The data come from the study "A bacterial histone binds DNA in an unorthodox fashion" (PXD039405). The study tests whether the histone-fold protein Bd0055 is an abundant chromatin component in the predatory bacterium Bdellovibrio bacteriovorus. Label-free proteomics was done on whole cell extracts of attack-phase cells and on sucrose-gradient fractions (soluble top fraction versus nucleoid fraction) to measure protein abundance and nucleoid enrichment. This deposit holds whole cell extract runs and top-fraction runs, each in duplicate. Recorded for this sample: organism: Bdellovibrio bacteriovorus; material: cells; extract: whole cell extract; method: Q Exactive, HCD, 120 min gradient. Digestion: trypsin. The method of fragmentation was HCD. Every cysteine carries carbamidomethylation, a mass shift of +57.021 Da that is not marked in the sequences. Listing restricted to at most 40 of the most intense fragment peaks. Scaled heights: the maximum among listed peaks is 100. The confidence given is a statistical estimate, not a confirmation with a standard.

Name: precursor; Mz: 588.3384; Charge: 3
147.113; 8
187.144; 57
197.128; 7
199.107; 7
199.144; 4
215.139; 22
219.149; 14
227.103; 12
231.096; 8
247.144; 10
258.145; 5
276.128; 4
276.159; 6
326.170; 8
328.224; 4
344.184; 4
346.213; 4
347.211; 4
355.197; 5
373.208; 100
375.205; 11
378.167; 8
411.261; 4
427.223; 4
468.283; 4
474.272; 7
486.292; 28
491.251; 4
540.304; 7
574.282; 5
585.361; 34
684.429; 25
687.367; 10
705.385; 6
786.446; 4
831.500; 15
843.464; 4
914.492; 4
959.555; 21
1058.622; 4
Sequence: TILTEFVGAFVVLPEK
Chance of being right: 99%
PTMs: none | Monoisotopic mass: 1761.9917 Da | Share of listed intensity explained: 94%
Peak annotations:
147.113; 8 y1
187.144; 57 a2
197.128; 7 b2-H2O
199.107; 7 PE-CO internal
199.144; 4 VV internal
215.139; 22 b2
219.149; 14 FV-CO internal
227.103; 12 PE internal
231.096; 8 TE internal
247.144; 10 FV internal
258.145; 5 y2-H2O
276.128; 4 unknown
276.159; 6 unknown
326.170; 8 LTE-H2O internal
328.224; 4 b3
344.184; 4 LTE internal
346.213; 4 FVV internal
347.211; 4 unknown
355.197; 5 y3-H2O
373.208; 100 y3
375.205; 11 FVGA internal
378.167; 8 TEF internal
411.261; 4 b4-H2O
427.223; 4 unknown
468.283; 4 y4-H2O
474.272; 7 unknown
486.292; 28 y4
491.251; 4 LTEF internal
540.304; 7 b5-H2O
574.282; 5 unknown
585.361; 34 y5
684.429; 25 y6
687.367; 10 b6-H2O
705.385; 6 b6
786.446; 4 b7-H2O
831.500; 15 y7
843.464; 4 b8-H2O
914.492; 4 b9-H2O
959.555; 21 y9
1058.622; 4 y10